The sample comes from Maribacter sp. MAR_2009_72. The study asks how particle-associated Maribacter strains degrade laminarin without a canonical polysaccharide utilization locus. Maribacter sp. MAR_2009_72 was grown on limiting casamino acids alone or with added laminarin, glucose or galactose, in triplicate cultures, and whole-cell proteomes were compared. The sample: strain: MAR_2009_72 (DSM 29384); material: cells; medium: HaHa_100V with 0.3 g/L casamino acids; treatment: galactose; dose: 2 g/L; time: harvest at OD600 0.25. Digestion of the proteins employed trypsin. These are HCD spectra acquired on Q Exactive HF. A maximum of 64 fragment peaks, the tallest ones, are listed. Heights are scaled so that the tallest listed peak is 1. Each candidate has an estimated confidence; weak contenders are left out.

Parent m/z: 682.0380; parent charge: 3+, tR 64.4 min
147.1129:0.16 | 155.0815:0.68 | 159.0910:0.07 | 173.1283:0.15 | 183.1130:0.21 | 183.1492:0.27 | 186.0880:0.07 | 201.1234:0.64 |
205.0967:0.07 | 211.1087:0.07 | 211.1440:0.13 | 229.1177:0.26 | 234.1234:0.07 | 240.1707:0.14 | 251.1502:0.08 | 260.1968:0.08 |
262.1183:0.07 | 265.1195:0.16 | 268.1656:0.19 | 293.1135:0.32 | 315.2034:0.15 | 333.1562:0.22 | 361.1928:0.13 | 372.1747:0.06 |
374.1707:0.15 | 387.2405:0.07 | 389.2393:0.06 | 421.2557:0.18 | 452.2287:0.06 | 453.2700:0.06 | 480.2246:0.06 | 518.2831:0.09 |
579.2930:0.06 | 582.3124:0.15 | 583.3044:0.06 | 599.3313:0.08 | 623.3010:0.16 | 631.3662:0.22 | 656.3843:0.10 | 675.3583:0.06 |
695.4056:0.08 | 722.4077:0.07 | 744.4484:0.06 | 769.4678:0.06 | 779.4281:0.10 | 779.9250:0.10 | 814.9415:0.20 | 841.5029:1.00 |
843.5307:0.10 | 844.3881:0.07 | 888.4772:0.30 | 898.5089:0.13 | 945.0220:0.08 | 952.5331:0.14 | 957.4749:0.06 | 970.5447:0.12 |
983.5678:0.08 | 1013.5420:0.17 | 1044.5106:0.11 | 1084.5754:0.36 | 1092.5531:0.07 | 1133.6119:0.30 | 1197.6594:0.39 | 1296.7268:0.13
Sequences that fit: {"GPIFANFVLADEINRAPAK as its M+1 isotope": "90%"}
Share of listed intensity explained: 50%; Bond coverage: 14 of 18; Neutral mass: 2043.092 Da (M+1 peak); Stretches of unproven order: G1-P2, N14-A16, P17-A18
Fragment assignments: 147.1129 = y1, 155.0815 = b2, 183.1492 = internal PI-28, 186.0880 = internal AN, 201.1234 = y2-17, 211.1440 = internal PI, 234.1234 = internal NF-28, 240.1707 = a3, 262.1183 = internal NF, 268.1656 = b3, 315.2034 = y3, 333.1562 = internal FAN, 480.2246 = internal FANF, 599.3313 = y11^2, 656.3843 = y6, 722.4077 = y13^2, 769.4678 = y7, 779.4281 = y14^2, 779.9250 = y14^2 iso1, 814.9415 = y15^2, 888.4772 = y16^2, 898.5089 = y8, 945.0220 = y17^2, 1013.5420 = y9, 1084.5754 = y10, 1197.6594 = y11, 1296.7268 = y12
Looks chimeric with: EVYEPILEELK [z=2] - 229.1177 = b2, 260.1968 = y2, 389.2393 = y3, 518.2831 = y4, 631.3662 = y5, 744.4484 = y6, 841.5029 = y7, 970.5447 = y8, 1133.6119 = y9